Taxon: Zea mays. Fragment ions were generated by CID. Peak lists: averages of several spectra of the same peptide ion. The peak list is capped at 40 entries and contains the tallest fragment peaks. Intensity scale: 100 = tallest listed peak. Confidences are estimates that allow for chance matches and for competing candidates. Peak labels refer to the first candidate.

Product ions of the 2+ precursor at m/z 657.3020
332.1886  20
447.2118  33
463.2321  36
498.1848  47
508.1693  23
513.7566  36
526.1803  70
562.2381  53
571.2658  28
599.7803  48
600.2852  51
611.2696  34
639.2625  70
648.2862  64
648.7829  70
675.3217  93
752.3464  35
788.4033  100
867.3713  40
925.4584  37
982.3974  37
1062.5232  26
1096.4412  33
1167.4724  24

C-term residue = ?
K, lysine.

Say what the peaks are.
* 332.1886 = y3
* 447.2118 = y4
* 562.2381 = y5
* 675.3217 = y6
* 788.4033 = y7
* 925.4584 = y8
* 463.2321 = y8++
* 513.7566 = y9++
* 571.2658 = y10++
* 599.7803 = y11++
* 526.1803 = b5
* 639.2625 = b6
* 752.3464 = b7
* 867.3713 = b8
* 982.3974 = b9
* 1096.4412 = b10
* 1167.4724 = b11
* 508.1693 = b5-H2O
* 498.1848 = a5
* 611.2696 = a6
* 648.2862 = precursor-H2O++
* 648.7829 = precursor-NH3++
* 600.2852 = y11++ iso1

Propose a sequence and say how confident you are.
DGDTHLLDDNAK (0.99)